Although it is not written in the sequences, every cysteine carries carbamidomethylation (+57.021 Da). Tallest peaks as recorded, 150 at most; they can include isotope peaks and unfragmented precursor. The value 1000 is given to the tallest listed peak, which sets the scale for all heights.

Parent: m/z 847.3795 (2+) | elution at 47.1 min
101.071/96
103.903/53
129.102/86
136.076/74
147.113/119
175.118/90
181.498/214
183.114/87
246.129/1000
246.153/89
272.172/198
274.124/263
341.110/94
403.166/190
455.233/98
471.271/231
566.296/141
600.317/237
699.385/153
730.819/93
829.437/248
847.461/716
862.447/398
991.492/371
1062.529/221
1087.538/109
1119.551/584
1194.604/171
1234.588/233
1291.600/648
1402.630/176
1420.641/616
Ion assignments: 175.118 y1 | 272.172 y2 | 471.271 y4 | 600.317 y5 | 699.385 y6 | 862.447 y7 | 991.492 y8 | 1062.529 y9 | 1119.551 y10 | 1234.588 y11 | 1291.600 y12 | 1420.641 y13 | 274.124 b2 | 403.166 b3 | 1402.630 y13-H2O | 246.129 a2 | 101.071 Imm-Q | 136.076 Imm-Y
Best hit: CLEGDGAEYVEAQPR [99%]
Formula: C70H108N20O27S | Precursor error: +1.8 ppm | Explained intensity: 71% | Backbone bonds with an ion: 12 of 14 | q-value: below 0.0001 | From protein: AT hook motif-containing protein (TGME49_309250, S8ESA1) | Location: 1156-1170 | Protein's organism: Toxoplasma gondii | Neutral mass: 1692.744 Da | Order not shown by the fragments: C1-L2, A12-Q13

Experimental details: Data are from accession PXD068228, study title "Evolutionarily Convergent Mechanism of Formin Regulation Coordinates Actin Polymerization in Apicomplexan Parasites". Species of origin: Toxoplasma gondii ME49. Sample conditions: strain: ME49; extract: in-gel tryptic digest. enzyme=trypsin. Run on Orbitrap Eclipse.